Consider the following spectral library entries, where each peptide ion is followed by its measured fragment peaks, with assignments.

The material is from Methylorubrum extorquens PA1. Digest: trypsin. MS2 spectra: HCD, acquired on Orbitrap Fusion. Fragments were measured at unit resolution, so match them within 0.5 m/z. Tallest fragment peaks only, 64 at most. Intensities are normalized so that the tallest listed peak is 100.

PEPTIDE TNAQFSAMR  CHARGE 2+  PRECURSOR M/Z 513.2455
113.13 -- 5
129.12 -- 17
136.09 -- 12
171.15 -- 10
172.09 -- 8
175.15 -- 17 = y1
181.06 -- 5
186.14 -- 4
188.14 -- 7 = a2
198.19 -- 6 = b2-H2O
199.10 -- 12 = b2-NH3
200.12 -- 10
203.11 -- 4
216.08 -- 71 = b2
217.07 -- 4
242.20 -- 7
246.09 -- 5
267.05 -- 12
269.05 -- 5 = b3-H2O
270.08 -- 8 = b3-NH3
287.09 -- 42 = b3
288.15 -- 6
288.98 -- 5
304.03 -- 8
306.10 -- 10 = y2
312.10 -- 5
314.10 -- 4
340.07 -- 6
353.28 -- 4
357.16 -- 4
361.14 -- 7
367.14 -- 4
377.14 -- 13 = y3
380.15 -- 4
381.82 -- 4
388.69 -- 4
397.11 -- 4
398.27 -- 10
415.19 -- 5 = b4
417.17 -- 4
432.29 -- 5
454.19 -- 5
464.19 -- 51 = y4
465.20 -- 7 = y4 iso1
468.16 -- 4
474.19 -- 5
495.37 -- 6
503.58 -- 4
504.64 -- 15
545.30 -- 5 = b5-NH3
551.79 -- 4
602.31 -- 21
605.27 -- 4
611.34 -- 100 = y5
612.24 -- 17 = y5 iso1
642.30 -- 4
721.26 -- 4 = y6-H2O
722.39 -- 9 = y6-NH3
739.43 -- 46 = y6
740.39 -- 12 = y6 iso1
810.47 -- 60 = y7
811.40 -- 16 = y7 iso1
913.53 -- 4
935.48 -- 6
Chance of being right: 0.99